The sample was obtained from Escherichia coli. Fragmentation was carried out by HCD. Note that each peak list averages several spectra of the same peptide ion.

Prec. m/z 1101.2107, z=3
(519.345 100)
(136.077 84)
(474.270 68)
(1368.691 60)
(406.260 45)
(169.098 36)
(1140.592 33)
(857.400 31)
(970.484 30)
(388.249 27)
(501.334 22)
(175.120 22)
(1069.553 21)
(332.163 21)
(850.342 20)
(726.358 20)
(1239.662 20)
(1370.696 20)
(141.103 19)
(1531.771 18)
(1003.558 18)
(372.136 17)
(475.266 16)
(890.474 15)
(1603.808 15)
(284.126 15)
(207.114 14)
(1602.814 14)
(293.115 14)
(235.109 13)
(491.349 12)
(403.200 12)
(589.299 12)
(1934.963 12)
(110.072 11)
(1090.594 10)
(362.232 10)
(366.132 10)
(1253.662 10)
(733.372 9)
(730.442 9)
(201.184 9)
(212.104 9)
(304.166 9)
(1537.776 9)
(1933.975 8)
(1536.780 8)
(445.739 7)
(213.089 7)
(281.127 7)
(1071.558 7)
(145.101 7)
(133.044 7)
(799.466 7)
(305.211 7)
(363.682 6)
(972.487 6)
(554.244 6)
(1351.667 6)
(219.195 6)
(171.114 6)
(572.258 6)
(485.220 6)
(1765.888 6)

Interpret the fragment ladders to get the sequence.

The neutral mass calculated from the precursor m/z 1101.2107 and charge 3+ is 3300.610 Da.

y ladder from the C-terminus, baseline water + proton = 19.018:
y1 175.120: +156.102 = R
y2 304.166: +129.046 = E
y4 474.270: +170.104 = a gap, perhaps A + V, or G + L/I
y5 589.299: +115.029 = D
y6 726.358: +137.059 = H
y7 857.400: +131.042 = M
y8 970.484: +113.084 = L/I
y9 1069.553: +99.069 = V
y10 1140.592: +71.039 = A
y11 1239.662: +99.070 = V
y13 1531.771: +292.109 = a gap, perhaps E + Y
y14 1602.814: +71.043 = A
y15 1765.888: +163.074 = Y
Last y ion to whole peptide (MH+): 1535.73 = an open gap

b series read N-terminus first; origin at a proton (1.007):
b1 406.260: +405.253 = T with the terminal +304.21
b2 519.345: +113.085 = L/I
b4 730.442: +211.097 = a gap, perhaps N + P
b? 890.474: +160.032 = a gap, perhaps C + G
b? 1003.558: +113.084 = L/I
b? 1090.594: +87.036 = S
b? 1253.662: +163.068 = Y
b? 1368.691: +115.029 = D
b? 1536.780: +168.089 = a gap, perhaps A + P

That gives (+304.21)-TL<211.097><160.032>LSYD<168.089>YA<292.109>VAVLMHD<170.104>ER; these steps do not settle the rest. Read L as L or I.

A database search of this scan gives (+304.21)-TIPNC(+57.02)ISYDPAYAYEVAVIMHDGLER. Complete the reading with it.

211.097: PN, 211.096 by calculation
160.032: C(+57.02), 160.031 by calculation
168.089: PA, 168.090 by calculation
292.109: YE, 292.106 by calculation
170.104: GL, 170.106 by calculation
Calculated mass 3300.610 Da; observed 3300.610 Da.

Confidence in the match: 0.99
Fragment ions:
175.120	y1 +R
304.166	y2 +E
474.270	y4 +GL
589.299	y5 +D
726.358	y6 +H
363.682	y6^2
857.400	y7 +M
970.484	y8 +I
1069.553	y9 +V
1140.592	y10 +A
1239.662	y11 +V
1531.771	y13 +YE
1602.814	y14 +A
1765.888	y15 +Y
406.260	b1 +(+304.21)-T
519.345	b2 +I
730.442	b4 +PN
890.474	b5 +C(+57.02)
1003.558	b6 +I
1090.594	b7 +S
1253.662	b8 +Y
1368.691	b9 +D
1536.780	b11 +PA
501.334	b2-H2O
1351.667	b9-NH3
491.349	a2
141.103	internal-PA-CO
169.098	internal-PA
171.114	internal-VA
207.114	internal-AY-CO
212.104	internal-PN
213.089	internal-DP
235.109	internal-AY
284.126	internal-DPA
293.115	internal-YE
332.163	internal-PAY
366.132	internal-SYD
372.136	internal-PNC(+57.02)
403.200	internal-PAYA
485.220	internal-IPNC(+57.02)
572.258	internal-PNC(+57.02)IS
110.072	imm(H)
133.044	imm(C(cam))
136.077	imm(Y)
305.211	tag ion
475.266	y4 13C
1537.776	b11 13C
1603.808	y14 13C